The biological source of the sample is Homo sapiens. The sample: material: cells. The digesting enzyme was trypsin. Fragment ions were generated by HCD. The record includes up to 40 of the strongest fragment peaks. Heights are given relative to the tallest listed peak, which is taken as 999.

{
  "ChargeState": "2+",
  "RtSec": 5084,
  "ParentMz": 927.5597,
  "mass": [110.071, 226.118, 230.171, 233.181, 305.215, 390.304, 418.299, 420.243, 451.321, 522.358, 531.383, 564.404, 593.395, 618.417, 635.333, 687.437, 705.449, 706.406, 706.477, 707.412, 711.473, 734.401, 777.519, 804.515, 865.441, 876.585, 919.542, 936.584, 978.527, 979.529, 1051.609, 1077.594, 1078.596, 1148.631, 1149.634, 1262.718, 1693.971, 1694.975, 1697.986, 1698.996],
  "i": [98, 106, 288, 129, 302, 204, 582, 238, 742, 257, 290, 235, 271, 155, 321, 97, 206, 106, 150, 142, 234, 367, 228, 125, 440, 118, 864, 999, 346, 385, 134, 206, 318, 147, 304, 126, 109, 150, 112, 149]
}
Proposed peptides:
#1 [+304.2071]-DTNVMLVALAAK[+304.2071], near certain
Molecular formula: C70[13C]14H146N16[15N]4O23S; Calculated monoisotopic mass: 1853.0942 Da; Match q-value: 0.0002; Protein: Cytoskeleton-associated protein 5 (CKAP5, Q14008); Location: 331-342; Taxon: Homo sapiens; Order not shown by the fragments: T2-N3
Explained peaks: 451.321 -> y1, 522.358 -> y2, 593.395 -> y3, 706.477 -> y4, 777.519 -> y5, 876.585 -> y6, 420.243 -> b1, 635.333 -> b3, 734.401 -> b4, 865.441 -> b5, 978.527 -> b6, 1077.594 -> b7, 1148.631 -> b8, 706.406 -> a4, 305.215 -> whole tag, 979.529 -> b6 M+1